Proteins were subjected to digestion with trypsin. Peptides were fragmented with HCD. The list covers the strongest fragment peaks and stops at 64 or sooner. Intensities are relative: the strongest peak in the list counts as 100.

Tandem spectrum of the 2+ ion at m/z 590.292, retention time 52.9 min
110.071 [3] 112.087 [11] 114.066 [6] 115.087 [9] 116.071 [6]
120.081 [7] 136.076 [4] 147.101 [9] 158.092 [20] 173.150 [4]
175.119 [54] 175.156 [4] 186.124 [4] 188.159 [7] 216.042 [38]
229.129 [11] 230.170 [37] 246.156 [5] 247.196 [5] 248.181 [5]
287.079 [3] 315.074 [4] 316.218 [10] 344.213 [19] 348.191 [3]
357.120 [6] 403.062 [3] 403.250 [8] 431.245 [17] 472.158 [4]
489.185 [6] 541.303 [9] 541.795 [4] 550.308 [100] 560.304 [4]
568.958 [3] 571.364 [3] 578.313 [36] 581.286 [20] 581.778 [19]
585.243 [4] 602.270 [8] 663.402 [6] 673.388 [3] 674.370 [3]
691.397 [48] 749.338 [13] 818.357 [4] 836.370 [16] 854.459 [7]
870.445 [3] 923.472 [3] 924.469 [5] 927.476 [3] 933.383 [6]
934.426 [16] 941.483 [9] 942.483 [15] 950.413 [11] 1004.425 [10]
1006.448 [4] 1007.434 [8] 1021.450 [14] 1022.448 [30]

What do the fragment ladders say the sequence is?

Precursor: m/z 590.292; charge: 2+; neutral mass: 1178.569 Da.

y series, C-terminal residue first, counted from water plus a proton (19.018):
y1 175.119: +156.101 = R
y2 246.156: +71.037 = A
y3 489.185: +243.029 = Y(+79.97)
y4 602.270: +113.085 = L/I
y5 749.338: +147.068 = F
y6 836.370: +87.032 = S
Spacing between the final y ion and MH+: 343.21 = N with the terminal +229.16

Here is the b series, read from the N-terminus and starting from a proton (1.007):
b1 344.213: +343.206 = N with the terminal +229.16
b2 431.245: +87.032 = S
b3 578.313: +147.068 = F
b4 691.397: +113.084 = L/I
b5 934.426: +243.029 = Y(+79.97)
Subtract the last b ion from the whole peptide (MH+, less water): 227.14 = a mass that would fit A + R, or L/I + N, or Q + V

Matched to (tmt)-NSFLY(ph)AR, 1178.569 Da calc. Note that the steps do not separate L from I.

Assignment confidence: very high, 99%
Annotated peaks: 175.119: y1 | 691.397: b4 | 216.042: imm. Y(ph) | 230.170: tag ion | 578.313: b3 | 581.286: parent-H2O++ | 158.092: y1-NH3 | 344.213: b1 | 581.778: parent-NH3++ | 431.245: b2 | 934.426: b5 | 836.370: y6 | 749.338: y5 | 229.129: y2-NH3 | 112.087: imm. R-NH3 | 316.218: a1 | 541.303: parent-H3PO4++ | 602.270: y4 | 403.250: a2 | 120.081: imm. F | 663.402: a4 | 489.185: y3 | 357.120: int LY(ph) | 246.156: y2 | 818.357: y6-H2O | 472.158: y3-NH3 | 136.076: imm. Y | 560.304: b3-H2O | 585.243: y4-NH3 | 315.074: int Y(ph)A | 287.079: int Y(ph)A-CO | 673.388: b4-H2O | 348.191: int SFL | 674.370: b4-NH3